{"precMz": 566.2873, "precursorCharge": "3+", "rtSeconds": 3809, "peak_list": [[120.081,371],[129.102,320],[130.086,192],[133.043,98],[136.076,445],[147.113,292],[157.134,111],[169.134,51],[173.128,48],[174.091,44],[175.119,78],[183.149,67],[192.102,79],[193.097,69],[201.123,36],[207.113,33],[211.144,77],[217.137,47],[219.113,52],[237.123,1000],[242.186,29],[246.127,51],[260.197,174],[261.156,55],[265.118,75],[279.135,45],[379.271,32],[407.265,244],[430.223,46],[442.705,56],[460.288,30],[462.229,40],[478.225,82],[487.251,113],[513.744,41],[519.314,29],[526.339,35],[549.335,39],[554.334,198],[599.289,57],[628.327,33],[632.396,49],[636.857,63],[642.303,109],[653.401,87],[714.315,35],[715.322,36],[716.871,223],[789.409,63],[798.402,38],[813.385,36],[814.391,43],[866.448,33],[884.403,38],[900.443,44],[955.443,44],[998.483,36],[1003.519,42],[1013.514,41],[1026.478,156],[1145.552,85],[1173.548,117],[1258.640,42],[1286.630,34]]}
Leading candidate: TYC[Carbamidomethyl]IRPDQNAAFLK
How sure: 99%
Backbone bonds with an ion: 8 of 13; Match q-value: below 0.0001; Protein: Nipsnap homolog 3A (NIPSNAP3B, A0A8P4KEW4); Location: 48-61; Taxon: Dicentrarchus labrax; Residues the ladder does not order: I4-R5, P6-N9
Fragment ions:
m/z 120.081: imm F
m/z 129.102: y(1)-H2O
m/z 130.086: y(1)-NH3
m/z 133.043: imm C(cam)
m/z 136.076: imm Y
m/z 147.113: y(1)
m/z 219.113: AF internal
m/z 237.123: a(2)
m/z 242.186: y(2)-H2O
m/z 260.197: y(2)
m/z 265.118: b(2)
m/z 407.265: y(3)
m/z 430.223: C[Carbamidomethyl]IR internal
m/z 460.288: y(4)-H2O
m/z 549.335: y(5)
m/z 636.857: y(11)++
m/z 716.871: y(12)++
m/z 798.402: y(13)++
m/z 1003.519: y(9)

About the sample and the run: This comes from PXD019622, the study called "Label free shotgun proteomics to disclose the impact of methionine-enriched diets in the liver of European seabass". The material is from Dicentrarchus labrax. Peptides were produced with trypsin as the protease. Spectrometer: Q Exactive.